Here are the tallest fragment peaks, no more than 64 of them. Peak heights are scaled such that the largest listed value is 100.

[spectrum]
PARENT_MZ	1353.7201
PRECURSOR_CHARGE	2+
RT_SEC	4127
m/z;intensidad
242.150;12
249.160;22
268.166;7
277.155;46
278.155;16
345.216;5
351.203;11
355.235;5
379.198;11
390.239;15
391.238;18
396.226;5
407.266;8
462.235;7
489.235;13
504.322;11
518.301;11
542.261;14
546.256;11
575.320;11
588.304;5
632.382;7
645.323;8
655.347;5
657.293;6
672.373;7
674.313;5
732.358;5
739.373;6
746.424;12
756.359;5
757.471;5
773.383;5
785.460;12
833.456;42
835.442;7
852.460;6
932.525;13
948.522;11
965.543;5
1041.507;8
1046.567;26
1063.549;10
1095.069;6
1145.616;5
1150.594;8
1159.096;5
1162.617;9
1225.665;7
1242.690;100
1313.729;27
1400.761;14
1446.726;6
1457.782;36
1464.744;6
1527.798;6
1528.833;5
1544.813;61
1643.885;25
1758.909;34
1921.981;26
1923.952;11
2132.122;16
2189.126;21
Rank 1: YLLQGPIYDVSGSAPVNVSNQLLMK
Estimated confidence: near certain, 99%
PTMs: none; Calculated mass: 2705.4098 Da; Mass error: +5.8 ppm; Intensity explained: 83%; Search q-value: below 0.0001; Protein match: Thiol:disulfide interchange protein (dsbC, A0A6L9JPC6); Residues: 66-90
Fragment matches: y2 at 278.155, y3 at 391.238, y4 at 504.322, y5 at 632.382, y6 at 746.424, y7 at 833.456, y8 at 932.525, y9 at 1046.567, y11 at 1242.690, y12 at 1313.729, y13 at 1400.761, y14 at 1457.782, y15 at 1544.813, y16 at 1643.885, y17 at 1758.909, y18 at 1921.981, y20 at 2132.122, y21 at 2189.126, y21^2 at 1095.069, y22^2 at 1159.096, b2 at 277.155, b3 at 390.239, b4 at 518.301, b5 at 575.320, b6 at 672.373, b7 at 785.460, b8 at 948.522, b9 at 1063.549, b10 at 1162.617, b14 at 1464.744, y11-NH3 at 1225.665, y15-NH3 at 1527.798, y22-NH3^2 at 1150.594, b6-NH3 at 655.347, b14-H2O at 1446.726, a2 at 249.160, a7 at 757.471, int(LQ) at 242.150, int(GPI) at 268.166, int(LLQ) at 355.235, int(LQGP) at 396.226, int(PIYD) at 489.235, int(PIYDV) at 588.304

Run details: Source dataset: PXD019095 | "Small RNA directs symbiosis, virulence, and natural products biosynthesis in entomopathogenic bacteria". This sample is of Photorhabdus laumondii origin. Enzyme used for proteolysis: trypsin. Mass spectrometer: Q Exactive.